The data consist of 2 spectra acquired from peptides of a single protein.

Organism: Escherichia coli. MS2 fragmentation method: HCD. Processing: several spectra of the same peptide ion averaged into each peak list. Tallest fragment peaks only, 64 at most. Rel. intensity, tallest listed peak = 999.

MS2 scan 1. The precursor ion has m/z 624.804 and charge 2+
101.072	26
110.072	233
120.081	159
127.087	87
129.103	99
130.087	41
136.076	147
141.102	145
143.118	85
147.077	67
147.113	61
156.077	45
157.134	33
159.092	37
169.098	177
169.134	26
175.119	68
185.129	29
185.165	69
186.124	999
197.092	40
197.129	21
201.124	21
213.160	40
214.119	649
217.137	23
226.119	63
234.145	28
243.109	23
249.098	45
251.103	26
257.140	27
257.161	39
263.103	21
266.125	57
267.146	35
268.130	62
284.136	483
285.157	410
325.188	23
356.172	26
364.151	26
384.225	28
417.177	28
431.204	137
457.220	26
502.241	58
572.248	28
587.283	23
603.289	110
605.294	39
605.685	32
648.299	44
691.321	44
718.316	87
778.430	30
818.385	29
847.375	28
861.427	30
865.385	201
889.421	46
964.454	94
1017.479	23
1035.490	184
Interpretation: NVAVFDTAFHQ (secure)
Labelled peaks: y1 +Q (147.077); y2 +H (284.136); y3 +F (431.204); y4 +A (502.241); y5 +T (603.289); y6 +D (718.316); y7 +F (865.385); y8 +V (964.454); y9 +A (1035.490); b2 +NV (214.119); b3 +A (285.157); b4 +V (384.225); y2-H2O (266.125); y7-H2O (847.375); y9-H2O (1017.479); b2-NH3 (197.092); b3-H2O (267.146); b3-NH3 (268.130); a2 (186.124); a3 (257.161); int(FD) (263.103); int(AFH) (356.172); int(FDT) (364.151); int(TAFH) (457.220); imm(Q) (101.072); imm(H) (110.072); imm(F) (120.081)

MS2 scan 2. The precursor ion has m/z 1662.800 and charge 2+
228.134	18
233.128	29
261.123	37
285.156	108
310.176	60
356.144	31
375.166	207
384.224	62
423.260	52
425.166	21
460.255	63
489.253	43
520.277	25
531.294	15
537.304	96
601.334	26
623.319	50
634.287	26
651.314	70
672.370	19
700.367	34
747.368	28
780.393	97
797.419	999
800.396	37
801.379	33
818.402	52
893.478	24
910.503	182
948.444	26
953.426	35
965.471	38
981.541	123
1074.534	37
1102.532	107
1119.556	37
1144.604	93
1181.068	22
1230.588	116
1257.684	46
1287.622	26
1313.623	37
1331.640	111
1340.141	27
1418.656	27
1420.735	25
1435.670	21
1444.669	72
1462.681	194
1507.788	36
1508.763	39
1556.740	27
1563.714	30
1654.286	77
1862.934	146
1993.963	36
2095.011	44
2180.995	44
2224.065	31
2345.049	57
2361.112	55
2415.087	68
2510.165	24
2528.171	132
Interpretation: NVAVFDTAFHQTMPEESYLYALPYNLYK (secure)
Labelled peaks: y2 +YK (310.176); y3 +L (423.260); y4 +N (537.304); y5 +Y (700.367); y6 +P (797.419); y7 +L (910.503); y8 +A (981.541); y9 +Y (1144.604); y10 +L (1257.684); y12 +SY (1507.788); y15 +PEE (1862.934); y16 +M (1993.963); y17 +T (2095.011); y22^2+ (1340.141); b3 +NVA (285.156); b4 +V (384.224); b5 +F (531.294); b7 +DT (747.368); b8 +A (818.402); b9 +F (965.471); b10 +H (1102.532); b11 +Q (1230.588); b12 +T (1331.640); b13 +M (1462.681); b19 (2180.995); b21 +YA (2415.087); b22 +L (2528.171); y4-NH3 (520.277); y7-NH3 (893.478); b8-H2O (800.396); b8-NH3 (801.379); b9-NH3 (948.444); b12-H2O (1313.623); b13-H2O (1444.669); b22-H2O (2510.165); a10 (1074.534); precursor-NH3^2+ (1654.286); int(NL) (228.134); int(PY-CO) (233.128); int(PY) (261.123); int(PEE) (356.144); int(PYN) (375.166); int(PYNLY) (651.314)

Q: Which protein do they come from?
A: Acetate kinase (ackA, P0A6A3).

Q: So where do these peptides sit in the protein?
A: NVAVFDTAFHQ (145-155), NVAVFDTAFHQTMPEESYLYALPYNLYK (145-172).

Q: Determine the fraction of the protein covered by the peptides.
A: 28/400 residues (7%).